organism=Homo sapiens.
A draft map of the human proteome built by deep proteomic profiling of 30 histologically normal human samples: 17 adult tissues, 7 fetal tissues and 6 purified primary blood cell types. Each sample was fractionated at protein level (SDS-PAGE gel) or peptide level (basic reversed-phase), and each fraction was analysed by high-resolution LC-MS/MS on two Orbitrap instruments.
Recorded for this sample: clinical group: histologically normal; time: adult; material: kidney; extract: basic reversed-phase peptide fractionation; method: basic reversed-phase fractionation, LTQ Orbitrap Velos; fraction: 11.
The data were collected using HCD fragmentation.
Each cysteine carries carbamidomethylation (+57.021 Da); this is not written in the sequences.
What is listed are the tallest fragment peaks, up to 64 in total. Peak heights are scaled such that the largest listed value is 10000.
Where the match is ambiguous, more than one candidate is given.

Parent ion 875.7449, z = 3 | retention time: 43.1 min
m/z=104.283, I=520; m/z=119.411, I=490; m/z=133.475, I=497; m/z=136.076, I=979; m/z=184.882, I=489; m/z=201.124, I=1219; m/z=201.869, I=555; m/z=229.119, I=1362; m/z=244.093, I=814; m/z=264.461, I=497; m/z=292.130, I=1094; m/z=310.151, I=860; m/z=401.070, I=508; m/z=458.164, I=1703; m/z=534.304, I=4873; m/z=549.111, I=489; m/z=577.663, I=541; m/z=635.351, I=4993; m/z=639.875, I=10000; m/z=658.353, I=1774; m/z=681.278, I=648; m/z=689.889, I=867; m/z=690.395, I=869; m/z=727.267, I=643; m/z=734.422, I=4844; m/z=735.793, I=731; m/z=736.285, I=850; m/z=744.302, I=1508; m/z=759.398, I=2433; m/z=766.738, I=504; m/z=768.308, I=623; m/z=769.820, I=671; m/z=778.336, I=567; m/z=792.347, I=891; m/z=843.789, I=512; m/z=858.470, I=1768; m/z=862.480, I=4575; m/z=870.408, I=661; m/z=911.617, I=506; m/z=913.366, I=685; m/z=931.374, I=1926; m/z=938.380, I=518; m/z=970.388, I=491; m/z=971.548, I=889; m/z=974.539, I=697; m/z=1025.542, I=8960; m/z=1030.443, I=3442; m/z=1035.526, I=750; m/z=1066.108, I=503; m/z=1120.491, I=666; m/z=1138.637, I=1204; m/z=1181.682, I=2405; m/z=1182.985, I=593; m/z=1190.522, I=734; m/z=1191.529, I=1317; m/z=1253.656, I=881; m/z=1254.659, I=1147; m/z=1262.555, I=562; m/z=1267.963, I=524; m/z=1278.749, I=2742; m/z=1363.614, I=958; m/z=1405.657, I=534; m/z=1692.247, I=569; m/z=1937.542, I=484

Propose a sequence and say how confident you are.
TAHCPNSYVNNNDIYQVTPVYR - secure, 99%

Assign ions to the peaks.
{"y4": 534.304, "y5": 635.351, "y6": 734.422, "y7": 862.480, "y8": 1025.542, "y9": 1138.637, "y10": 1253.656, "b3": 310.151, "b6": 681.278, "b7": 768.308, "b8": 931.374, "b9": 1030.443, "b13++": 744.302, "b8-H2O": 913.366, "b13-NH3++": 735.793, "internal VT": 201.124, "internal DI": 229.119, "internal YQ": 292.130, "internal NNND": 458.164, "imm. Y": 136.076, "y10 isotope": 1254.659}